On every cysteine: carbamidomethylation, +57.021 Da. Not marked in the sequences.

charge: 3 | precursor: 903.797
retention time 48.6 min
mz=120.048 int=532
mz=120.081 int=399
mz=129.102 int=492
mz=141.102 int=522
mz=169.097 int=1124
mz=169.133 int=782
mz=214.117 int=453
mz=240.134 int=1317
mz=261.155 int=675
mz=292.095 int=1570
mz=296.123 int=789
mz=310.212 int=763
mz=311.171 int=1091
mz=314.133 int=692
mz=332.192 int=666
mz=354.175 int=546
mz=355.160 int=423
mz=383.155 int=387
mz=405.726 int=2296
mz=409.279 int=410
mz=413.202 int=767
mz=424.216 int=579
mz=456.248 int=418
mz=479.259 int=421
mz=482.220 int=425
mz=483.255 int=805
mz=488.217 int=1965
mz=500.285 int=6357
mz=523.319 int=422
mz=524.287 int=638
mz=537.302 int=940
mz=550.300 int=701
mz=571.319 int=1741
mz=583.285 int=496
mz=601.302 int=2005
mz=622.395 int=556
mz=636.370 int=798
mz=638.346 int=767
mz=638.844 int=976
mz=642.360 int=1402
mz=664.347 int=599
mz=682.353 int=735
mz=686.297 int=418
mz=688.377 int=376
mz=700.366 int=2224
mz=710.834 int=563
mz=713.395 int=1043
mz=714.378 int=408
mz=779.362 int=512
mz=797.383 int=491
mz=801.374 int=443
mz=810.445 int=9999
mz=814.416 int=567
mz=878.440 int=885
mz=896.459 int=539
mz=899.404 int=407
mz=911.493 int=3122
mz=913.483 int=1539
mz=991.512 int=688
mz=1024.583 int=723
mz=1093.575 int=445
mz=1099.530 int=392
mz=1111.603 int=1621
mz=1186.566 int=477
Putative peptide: SGM[Oxidation]PVLVNVGESPSEVSLTPAAAPAANK [very strong]
Modifications: oxidation on M3
Molecular formula: C116H193N31O41S
Intensity explained: 83%
Backbone bonds with an ion: 18 of 27
Order taken from the database: S1-M3, P4-V5, G10-E11, P13-V16, P24-A25, N27-K28
Labelled peaks: 810.445 (y9), 500.285 (y5), 911.493 (y10), 405.726 (y9++), 700.366 (b7), 601.302 (b6), 488.217 (b5), 571.319 (y6), 1111.603 (y12), 292.095 (b3), 913.483 (b9), 642.360 (y7), 240.134 (internal PAA), 169.097 (internal PA), 311.171 (internal PAAA), 713.395 (y8), 537.302 (b6-CH4SO), 483.255 (y5-NH3), 636.370 (b7-CH4SO), 296.123 (internal ESP-H2O), 413.202 (internal PSEV), 310.212 (internal PVL), 682.353 (b7-H2O), 1024.583 (y11), 314.133 (internal ESP), 261.155 (y2), 332.192 (y3), 424.216 (b5-CH4SO), 814.416 (b8), 622.395 (internal PVLVNV), 354.175 (internal PAAN), 896.459 (b9-NH3), 141.102 (internal PA-CO), 583.285 (b6-H2O), 129.102 (y1-H2O), 797.383 (b8-NH3), 1186.566 (b12), 214.117 (internal VN), 523.319 (internal PVLVN), 479.259 (internal PAAAPA), 456.248 (y10++), 409.279 (internal PVLV), 1099.530 (b11)

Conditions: Proteins were cut into peptides with trypsin. Acquisition details: instrument Q Exactive, fragmentation HCD.